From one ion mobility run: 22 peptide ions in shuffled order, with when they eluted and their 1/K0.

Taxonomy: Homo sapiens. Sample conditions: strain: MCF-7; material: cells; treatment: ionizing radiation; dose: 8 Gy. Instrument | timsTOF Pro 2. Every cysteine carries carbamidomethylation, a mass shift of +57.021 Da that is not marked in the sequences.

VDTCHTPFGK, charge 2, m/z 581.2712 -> 1/K0 0.893, RT 8.3 min
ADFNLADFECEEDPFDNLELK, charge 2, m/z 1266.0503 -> 1/K0 1.293, RT 81.3 min
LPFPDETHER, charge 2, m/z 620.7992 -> 1/K0 0.933, RT 16.6 min
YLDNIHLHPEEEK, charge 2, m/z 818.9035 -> 1/K0 1.095, RT 17.9 min
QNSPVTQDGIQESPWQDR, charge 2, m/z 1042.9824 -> 1/K0 1.163, RT 32.5 min
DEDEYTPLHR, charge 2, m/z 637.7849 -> 1/K0 0.925, RT 12.2 min
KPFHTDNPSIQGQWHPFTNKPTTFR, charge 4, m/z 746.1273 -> 1/K0 0.958, RT 28.5 min
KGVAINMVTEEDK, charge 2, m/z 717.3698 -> 1/K0 1.005, RT 17.1 min
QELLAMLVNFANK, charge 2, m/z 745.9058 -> 1/K0 1.050, RT 80.4 min
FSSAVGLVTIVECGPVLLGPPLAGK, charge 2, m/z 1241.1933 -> 1/K0 1.346, RT 85.3 min
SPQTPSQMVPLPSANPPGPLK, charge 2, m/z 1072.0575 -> 1/K0 1.244, RT 51.0 min
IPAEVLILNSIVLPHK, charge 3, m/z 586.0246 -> 1/K0 0.879, RT 76.6 min
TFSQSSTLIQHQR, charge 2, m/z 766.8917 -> 1/K0 1.074, RT 10.7 min
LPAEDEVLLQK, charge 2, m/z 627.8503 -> 1/K0 0.956, RT 33.6 min
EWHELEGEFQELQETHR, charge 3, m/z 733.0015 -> 1/K0 0.946, RT 42.9 min
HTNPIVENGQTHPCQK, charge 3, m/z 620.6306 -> 1/K0 0.910, RT 5.1 min
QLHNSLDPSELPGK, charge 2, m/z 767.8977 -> 1/K0 1.037, RT 19.7 min
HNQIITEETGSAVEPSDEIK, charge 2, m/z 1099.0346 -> 1/K0 1.225, RT 26.3 min
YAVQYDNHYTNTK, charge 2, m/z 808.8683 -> 1/K0 1.062, RT 10.1 min
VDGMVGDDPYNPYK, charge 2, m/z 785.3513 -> 1/K0 1.038, RT 32.3 min
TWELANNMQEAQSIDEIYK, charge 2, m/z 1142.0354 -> 1/K0 1.242, RT 61.9 min
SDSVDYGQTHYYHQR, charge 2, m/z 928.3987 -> 1/K0 1.121, RT 7.1 min